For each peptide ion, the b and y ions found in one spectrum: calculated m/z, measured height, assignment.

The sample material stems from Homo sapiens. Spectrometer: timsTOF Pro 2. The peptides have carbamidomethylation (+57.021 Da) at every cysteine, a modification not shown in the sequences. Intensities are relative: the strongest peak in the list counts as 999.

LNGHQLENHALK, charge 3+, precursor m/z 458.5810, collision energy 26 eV
- 211.611: 135 <b4 2+>
- 228.134: 118 <b2>
- 234.650: 137 <y4 2+>
- 260.197: 360 <y2>
- 275.640: 115 <b5 2+>
- 285.156: 93 <b3>
- 291.672: 159 <y5 2+>
- 331.234: 233 <y3>
- 356.193: 239 <y6 2+>
- 412.735: 176 <y7 2+>
- 422.215: 305 <b4>
- 468.293: 220 <y4>
- 476.764: 154 <y8 2+>
- 522.255: 203 <b9 2+>
- 545.294: 401 <y9 2+>
- 550.273: 335 <b5>
- 557.773: 250 <b10 2+>
- 573.804: 642 <y10 2+>
- 582.336: 486 <y5>
- 614.315: 266 <b11 2+>
- 630.826: 999 <y11 2+>
- 663.357: 91 <b6>
- 711.378: 277 <y6>
- 792.400: 96 <b7>
- 824.462: 420 <y7>
- 906.443: 60 <b8>
- 952.521: 340 <y8>
- 1146.601: 55 <y10>

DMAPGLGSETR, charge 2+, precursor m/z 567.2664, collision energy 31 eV
- 247.075: 802 <b2>
- 492.241: 460 <y4>
- 549.263: 289 <y5>
- 662.347: 946 <y6>
- 719.368: 302 <y7>
- 816.421: 999 <y8>
- 887.458: 618 <y9>

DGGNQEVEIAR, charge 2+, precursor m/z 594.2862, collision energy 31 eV
- 230.077: 206 <b3>
- 246.156: 248 <y2>
- 344.120: 297 <b4>
- 359.240: 430 <y3>
- 472.179: 203 <b5>
- 488.283: 999 <y4>
- 587.351: 611 <y5>
- 601.221: 105 <b6>
- 700.290: 35 <b7>
- 716.394: 650 <y6>
- 829.332: 42 <b8>
- 844.452: 150 <y7>
- 958.495: 35 <y8>
- 1015.517: 87 <y9>

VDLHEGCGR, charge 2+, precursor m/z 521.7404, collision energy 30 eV
- 215.103: 328 <b2>
- 328.187: 78 <b3>
- 392.171: 250 <y3>
- 449.193: 435 <y4>
- 465.246: 321 <b4>
- 578.235: 999 <y5>
- 651.310: 171 <b6>
- 715.294: 599 <y6>
- 828.378: 549 <y7>
- 943.405: 157 <y8>

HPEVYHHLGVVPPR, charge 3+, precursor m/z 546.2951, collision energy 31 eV
- 235.119: 363 <b2>
- 272.172: 371 <y2>
- 369.224: 859 <y3>
- 437.767: 454 <y8 2+>
- 450.709: 652 <b7 2+>
- 463.230: 165 <b4>
- 468.293: 528 <y4>
- 506.296: 215 <y9 2+>
- 507.251: 462 <b8 2+>
- 567.361: 388 <y5>
- 585.296: 388 <b10 2+>
- 587.828: 611 <y10 2+>
- 624.383: 999 <y6>
- 626.293: 479 <b5>
- 637.362: 595 <y11 2+>
- 701.883: 537 <y12 2+>
- 737.467: 759 <y7>
- 750.410: 438 <y13 2+>
- 763.352: 603 <b6>
- 874.526: 248 <y8>
- 900.411: 289 <b7>
- 1011.585: 330 <y9>
- 1174.648: 173 <y10>